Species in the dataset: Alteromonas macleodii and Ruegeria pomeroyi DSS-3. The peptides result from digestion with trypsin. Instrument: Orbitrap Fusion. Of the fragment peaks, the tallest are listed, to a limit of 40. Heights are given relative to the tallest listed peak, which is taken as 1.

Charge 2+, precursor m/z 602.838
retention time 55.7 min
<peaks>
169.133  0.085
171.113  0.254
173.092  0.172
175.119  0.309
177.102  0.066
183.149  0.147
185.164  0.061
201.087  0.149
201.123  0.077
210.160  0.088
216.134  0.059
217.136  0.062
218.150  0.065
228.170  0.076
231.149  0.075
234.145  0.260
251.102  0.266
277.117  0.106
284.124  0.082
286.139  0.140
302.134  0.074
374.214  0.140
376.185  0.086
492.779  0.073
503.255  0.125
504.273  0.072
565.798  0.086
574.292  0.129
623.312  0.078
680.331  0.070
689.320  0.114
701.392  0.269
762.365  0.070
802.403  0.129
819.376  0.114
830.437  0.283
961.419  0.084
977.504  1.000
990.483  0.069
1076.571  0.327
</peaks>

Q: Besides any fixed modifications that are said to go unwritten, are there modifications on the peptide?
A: The answer is no.

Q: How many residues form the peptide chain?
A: 10 amino acid residues.

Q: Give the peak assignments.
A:
mz,ion
175.119,y1+ +R
374.214,y3+ +AQ
503.255,y4+ +E
701.392,y6+ +VV
830.437,y7+ +E
977.504,y8+ +F
1076.571,y9+ +V
228.170,b2+ +KV
210.160,b2-H2O+
173.092,int EA-CO
201.087,int EA
277.117,int FE
376.185,int VFE

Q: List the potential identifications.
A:
1. KVFEVVEAQR [99%]

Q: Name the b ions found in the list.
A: b2.

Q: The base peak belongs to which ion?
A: The ion y8+ gives the peak at m/z 977.504; it corresponds to the last 8 residues (FEVVEAQR), charge 1+.